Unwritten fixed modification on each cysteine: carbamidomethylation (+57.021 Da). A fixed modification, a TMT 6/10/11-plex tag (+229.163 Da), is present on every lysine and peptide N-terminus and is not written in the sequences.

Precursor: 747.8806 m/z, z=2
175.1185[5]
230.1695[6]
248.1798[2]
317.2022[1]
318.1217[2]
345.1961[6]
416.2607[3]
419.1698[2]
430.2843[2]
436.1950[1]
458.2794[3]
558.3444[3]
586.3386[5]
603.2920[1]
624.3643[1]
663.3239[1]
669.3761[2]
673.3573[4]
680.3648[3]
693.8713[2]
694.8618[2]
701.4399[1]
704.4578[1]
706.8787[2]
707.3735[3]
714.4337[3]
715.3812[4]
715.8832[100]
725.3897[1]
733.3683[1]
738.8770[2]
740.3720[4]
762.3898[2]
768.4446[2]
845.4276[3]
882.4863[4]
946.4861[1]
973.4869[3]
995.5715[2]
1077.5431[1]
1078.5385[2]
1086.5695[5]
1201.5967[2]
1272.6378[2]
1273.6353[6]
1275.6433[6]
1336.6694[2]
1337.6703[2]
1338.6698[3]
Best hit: DLQM(+15.99)VNITCR - very strong, 99%
Modifications: oxidation on M4; Elemental formula: C58[13C]4H108N17[15N]O20S2; Matched intensity: 72%; Taxon: Chaetomium thermophilum; Observed mass: 1493.747 Da; Order taken from the database: T8-C9
Interpreted peaks:
175.1185[5] y1
230.1695[6] cleaved tag
248.1798[2] ?
317.2022[1] a1
318.1217[2] y2-NH3
345.1961[6] b1
416.2607[3] ?
419.1698[2] y3-NH3
430.2843[2] a2
436.1950[1] y3
458.2794[3] b2
558.3444[3] a3
586.3386[5] b3
603.2920[1] ?
624.3643[1] ?
663.3239[1] y5
669.3761[2] b4-CH4SO
673.3573[4] ?
680.3648[3] ?
693.8713[2] ?
694.8618[2] ?
701.4399[1] ?
704.4578[1] ?
706.8787[2] ?
707.3735[3] ?
714.4337[3] ?
715.3812[4] ?
715.8832[100] prec-CH4SO 2+
725.3897[1] ?
733.3683[1] b4
738.8770[2] prec-H2O 2+
740.3720[4] ?
762.3898[2] y6
768.4446[2] b5-CH4SO
845.4276[3] y7-CH4SO
882.4863[4] b6-CH4SO
946.4861[1] b6
973.4869[3] y8-CH4SO
995.5715[2] b7-CH4SO
1077.5431[1] ?
1078.5385[2] ?
1086.5695[5] y9-CH4SO
1201.5967[2] ?
1272.6378[2] ?
1273.6353[6] ?
1275.6433[6] ?
1336.6694[2] ?
1337.6703[2] ?
1338.6698[3] ?

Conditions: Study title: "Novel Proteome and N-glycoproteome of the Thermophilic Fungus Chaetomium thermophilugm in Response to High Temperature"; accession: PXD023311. The sample comes from Thermochaetoides thermophila. Sample conditions: strain: CGMCC 3.17990; material: mycelium; medium: CCM medium; time: 3 days growth; temperature: 30, 50 and 55 °C mixed in one TMT set; fraction: 6. Cleavage enzyme: trypsin. Spectra were recorded on Q Exactive Plus using HCD fragmentation.